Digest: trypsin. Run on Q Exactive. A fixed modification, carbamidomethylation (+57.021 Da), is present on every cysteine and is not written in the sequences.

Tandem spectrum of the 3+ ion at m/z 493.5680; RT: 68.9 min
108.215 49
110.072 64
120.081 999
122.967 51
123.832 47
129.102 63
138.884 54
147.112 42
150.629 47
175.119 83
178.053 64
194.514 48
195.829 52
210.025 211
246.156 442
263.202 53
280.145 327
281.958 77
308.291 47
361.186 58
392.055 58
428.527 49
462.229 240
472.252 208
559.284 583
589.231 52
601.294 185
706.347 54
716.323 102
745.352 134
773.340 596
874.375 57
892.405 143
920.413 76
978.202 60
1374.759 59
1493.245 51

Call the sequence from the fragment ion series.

The precursor ion (m/z 493.5680, charge 3+) has a neutral mass of 1477.682 Da.

y-ion series, C-terminus onward, starting at 19.018 (water plus a proton):
y1 175.119: +156.101 = R
y2 246.156: +71.037 = A
y3 361.186: +115.030 = D
y4 462.229: +101.043 = T
y5 559.284: +97.055 = P
y6 706.347: +147.063 = F
Spacing between the final y ion and MH+: 772.34 = a gap, not read here

b series, reading in from the N-terminus, initial value a proton (1.007):
b? 472.252: +471.245 = a gap, not read here
b? 601.294: +129.042 = E
b? 716.323: +115.029 = a mass that would fit D
b? 773.340: +57.017 = G
b? 920.413: +147.073 = F

From these steps alone: <gap 471.245>E<gap 115.029>GFPTDAR.

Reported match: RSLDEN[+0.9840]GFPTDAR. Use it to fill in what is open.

471.245 = RSLD (calculated 471.244)
115.029 = N[+0.9840] (calculated 115.027)
Whole peptide: calculated 1477.680 Da, measured 1477.682.

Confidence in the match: secure, 99%
Peak assignments: 120.081 is imm. F; 175.119 is y1; 246.156 is y2; 280.145 is y5^2; 361.186 is y3; 462.229 is y4; 472.252 is b4; 559.284 is y5; 601.294 is b5; 706.347 is y6; 716.323 is b6; 745.352 is y7-H2O; 773.340 is b7; 920.413 is b8